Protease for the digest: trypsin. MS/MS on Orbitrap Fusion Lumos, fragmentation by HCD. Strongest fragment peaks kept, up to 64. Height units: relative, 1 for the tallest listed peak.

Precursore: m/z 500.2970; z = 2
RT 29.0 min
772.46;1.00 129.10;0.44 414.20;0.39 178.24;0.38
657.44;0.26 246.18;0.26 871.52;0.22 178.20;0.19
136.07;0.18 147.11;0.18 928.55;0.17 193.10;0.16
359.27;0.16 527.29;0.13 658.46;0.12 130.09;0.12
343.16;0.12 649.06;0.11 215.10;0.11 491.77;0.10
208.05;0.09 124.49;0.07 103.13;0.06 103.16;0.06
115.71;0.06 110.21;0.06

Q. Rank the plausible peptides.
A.
* AGVDNLAVIK (very high)

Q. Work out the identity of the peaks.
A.
m/z 129.10: y1-H2O
m/z 130.09: y1-NH3
m/z 147.11: y1
m/z 215.10: int(VD)
m/z 343.16: b4
m/z 359.27: y3
m/z 414.20: int(DNLA)
m/z 657.44: y6
m/z 772.46: y7
m/z 928.55: y9

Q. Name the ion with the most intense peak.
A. The peak at m/z 772.46 is assigned to y7, which represents the last 7 residues (DNLAVIK), charge 1+.

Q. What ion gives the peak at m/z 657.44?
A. For m/z 657.44, the assignment is y6: the last 6 residues (NLAVIK), charge 1+.

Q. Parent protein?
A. Uncharacterized protein (I4F81_006662, A0ACC3C1R7, Pyropia yezoensis), residues 61 to 70.